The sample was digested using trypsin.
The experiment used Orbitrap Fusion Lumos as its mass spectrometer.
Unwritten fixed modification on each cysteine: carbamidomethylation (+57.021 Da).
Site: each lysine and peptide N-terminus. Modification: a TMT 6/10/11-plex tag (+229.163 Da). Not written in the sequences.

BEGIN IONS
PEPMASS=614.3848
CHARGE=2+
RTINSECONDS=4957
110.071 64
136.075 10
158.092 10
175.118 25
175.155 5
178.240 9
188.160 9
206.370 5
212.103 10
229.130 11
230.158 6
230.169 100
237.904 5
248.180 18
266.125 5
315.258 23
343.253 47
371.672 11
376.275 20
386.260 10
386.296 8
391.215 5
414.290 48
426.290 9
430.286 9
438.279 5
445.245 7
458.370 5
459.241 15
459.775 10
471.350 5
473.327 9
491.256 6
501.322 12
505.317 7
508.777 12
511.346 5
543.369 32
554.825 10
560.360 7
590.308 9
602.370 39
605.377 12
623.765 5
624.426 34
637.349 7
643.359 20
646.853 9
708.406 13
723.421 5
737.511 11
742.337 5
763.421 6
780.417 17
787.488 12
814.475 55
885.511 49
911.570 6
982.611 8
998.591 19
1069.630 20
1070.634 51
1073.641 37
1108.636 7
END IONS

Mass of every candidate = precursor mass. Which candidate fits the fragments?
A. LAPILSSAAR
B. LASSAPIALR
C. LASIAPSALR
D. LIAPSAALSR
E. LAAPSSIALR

The answer is A. The counts of b and y ions that match are 11 for A, 6 for B, 6 for C, 4 for D and 5 for E.

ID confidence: 99%
Matched peaks: 158.092 = y1-NH3, 175.118 = y1, 229.130 = y2-NH3, 230.169 = intact tag, 315.258 = a1, 343.253 = b1, 386.296 = a2, 414.290 = b2, 491.256 = y5, 511.346 = b3, 605.377 = p-H2O++, 624.426 = b4, 737.511 = b5, 814.475 = y8, 885.511 = y9, 911.570 = b7, 982.611 = b8